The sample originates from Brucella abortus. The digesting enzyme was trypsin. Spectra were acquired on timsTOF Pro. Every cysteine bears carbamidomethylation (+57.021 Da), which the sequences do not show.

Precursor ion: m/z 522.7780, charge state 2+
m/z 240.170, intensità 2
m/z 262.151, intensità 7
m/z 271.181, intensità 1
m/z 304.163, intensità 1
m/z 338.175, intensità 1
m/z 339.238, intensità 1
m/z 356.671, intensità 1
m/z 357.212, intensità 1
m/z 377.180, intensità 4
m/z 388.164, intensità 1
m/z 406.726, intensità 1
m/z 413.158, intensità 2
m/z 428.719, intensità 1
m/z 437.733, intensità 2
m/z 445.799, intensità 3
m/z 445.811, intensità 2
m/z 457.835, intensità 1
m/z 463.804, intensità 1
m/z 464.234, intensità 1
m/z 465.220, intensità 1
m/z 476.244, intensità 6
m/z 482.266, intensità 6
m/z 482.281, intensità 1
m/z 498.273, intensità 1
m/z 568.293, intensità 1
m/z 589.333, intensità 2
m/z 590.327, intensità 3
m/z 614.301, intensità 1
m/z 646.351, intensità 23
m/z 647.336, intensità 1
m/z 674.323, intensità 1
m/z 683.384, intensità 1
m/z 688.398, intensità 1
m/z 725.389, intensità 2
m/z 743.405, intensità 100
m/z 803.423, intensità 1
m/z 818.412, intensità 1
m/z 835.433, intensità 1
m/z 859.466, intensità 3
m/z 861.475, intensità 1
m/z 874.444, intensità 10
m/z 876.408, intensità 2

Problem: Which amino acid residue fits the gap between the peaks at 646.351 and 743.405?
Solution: The residue matching the gap of 97.054 is proline (P), residue mass 97.053.

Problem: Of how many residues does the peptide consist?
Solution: Residues: 10.

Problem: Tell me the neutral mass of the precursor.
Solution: That works out to 1043.541 Da: (m/z − 1.00728) × 2.

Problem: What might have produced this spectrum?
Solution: AVMPGLVDSR
How sure: very strong

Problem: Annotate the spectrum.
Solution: 262.151 y2, 377.180 y3, 476.244 y4, 589.333 y5, 646.351 y6, 743.405 y7, 874.444 y8, 437.733 y8²⁺, 725.389 y7-H2O, 428.719 y8-H2O²⁺

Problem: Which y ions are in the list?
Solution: y2, y3, y4, y5, y6, y7 and y8.

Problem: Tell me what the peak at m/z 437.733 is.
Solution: That's y8²⁺ at m/z 437.733, in other words the last 8 residues (MPGLVDSR), charge 2+.